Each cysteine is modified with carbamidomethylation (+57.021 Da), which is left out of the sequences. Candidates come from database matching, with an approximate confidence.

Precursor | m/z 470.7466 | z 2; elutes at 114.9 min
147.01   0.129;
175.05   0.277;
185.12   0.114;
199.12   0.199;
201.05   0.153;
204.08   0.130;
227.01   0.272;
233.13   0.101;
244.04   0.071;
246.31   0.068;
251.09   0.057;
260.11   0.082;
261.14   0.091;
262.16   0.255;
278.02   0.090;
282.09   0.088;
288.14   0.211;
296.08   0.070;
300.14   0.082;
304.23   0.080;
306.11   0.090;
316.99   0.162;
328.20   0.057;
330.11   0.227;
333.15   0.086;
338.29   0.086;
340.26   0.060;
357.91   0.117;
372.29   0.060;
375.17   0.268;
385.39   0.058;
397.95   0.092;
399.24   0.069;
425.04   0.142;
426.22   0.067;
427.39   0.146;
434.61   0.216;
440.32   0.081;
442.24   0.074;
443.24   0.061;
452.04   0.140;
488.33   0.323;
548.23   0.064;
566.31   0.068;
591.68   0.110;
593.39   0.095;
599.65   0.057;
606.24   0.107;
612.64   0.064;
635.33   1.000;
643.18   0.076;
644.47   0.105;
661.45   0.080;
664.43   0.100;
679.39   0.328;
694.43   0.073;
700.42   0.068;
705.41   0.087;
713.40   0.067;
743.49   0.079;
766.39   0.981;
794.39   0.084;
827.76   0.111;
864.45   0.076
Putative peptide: SSMFLLDK
Confidence in the match: 0.99
PTMs: none
Calculated monoisotopic mass: 939.4736 Da
Share of listed intensity explained: 49%
Bond coverage: 7 of 7
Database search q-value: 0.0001
Order taken from the database: none
Peak identities: 147.01 a2 or y1, 175.05 b2, 244.04 y2-H2O, 262.16 y2, 278.02 a3, 288.14 b3-H2O, 306.11 b3, 375.17 y3, 427.39 y7^2+, 488.33 y4, 548.23 b5-H2O, 566.31 b5, 635.33 y5, 661.45 b6-H2O, 679.39 b6, 766.39 y6, 794.39 b7

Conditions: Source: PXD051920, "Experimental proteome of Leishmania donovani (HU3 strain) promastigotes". The sample was sourced from Leishmania donovani. Sample details: strain: HU3; material: promastigote cells; time: mid-logarithmic growth phase; medium: RPMI with 10% fetal bovine serum and hemin. Digestion was done with trypsin. Mass spectrometer: LTQ Orbitrap Velos. The fragment scans are low resolution (about ±0.5 m/z).